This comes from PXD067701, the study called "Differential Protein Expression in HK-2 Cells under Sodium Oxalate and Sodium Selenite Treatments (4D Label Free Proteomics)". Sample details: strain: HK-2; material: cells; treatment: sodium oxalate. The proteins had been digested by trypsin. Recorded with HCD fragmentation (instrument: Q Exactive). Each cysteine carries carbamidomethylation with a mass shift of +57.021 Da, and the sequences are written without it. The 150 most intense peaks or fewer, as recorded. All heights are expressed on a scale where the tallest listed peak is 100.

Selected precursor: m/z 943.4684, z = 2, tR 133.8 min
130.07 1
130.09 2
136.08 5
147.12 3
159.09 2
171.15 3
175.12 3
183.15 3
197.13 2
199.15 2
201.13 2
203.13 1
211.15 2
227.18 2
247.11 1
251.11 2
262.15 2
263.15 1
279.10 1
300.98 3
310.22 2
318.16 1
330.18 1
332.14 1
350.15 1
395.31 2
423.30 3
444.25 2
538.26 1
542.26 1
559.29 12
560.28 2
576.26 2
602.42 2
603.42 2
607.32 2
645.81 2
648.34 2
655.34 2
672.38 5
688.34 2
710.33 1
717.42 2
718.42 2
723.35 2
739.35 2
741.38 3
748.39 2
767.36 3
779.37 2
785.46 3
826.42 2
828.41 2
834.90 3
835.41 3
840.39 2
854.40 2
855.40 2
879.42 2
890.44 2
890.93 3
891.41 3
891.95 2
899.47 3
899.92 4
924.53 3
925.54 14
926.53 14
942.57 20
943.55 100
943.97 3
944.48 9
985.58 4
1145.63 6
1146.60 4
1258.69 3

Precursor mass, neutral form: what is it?
From (m/z − 1.00728) × 2 we get 1884.922 Da.

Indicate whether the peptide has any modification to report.
None.

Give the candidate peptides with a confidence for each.
DYEGYLCSLLLPAESR
Reliability: very high, 99%

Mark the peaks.
- y5, 559.29
- y10, 1145.63
- Y immonium, 136.08
- y6, 672.38
- y9, 985.58
- y1, 175.12
- y7, 785.46
- y11, 1258.69
- a2, 251.11
- y6-NH3, 655.34
- y2, 262.15
- y5-NH3, 542.26
- b2, 279.10

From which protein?
NADH dehydrogenase (ubiquinone) complex I, assembly factor 6 (NDUFAF6, Q330K2), residues 69 to 84.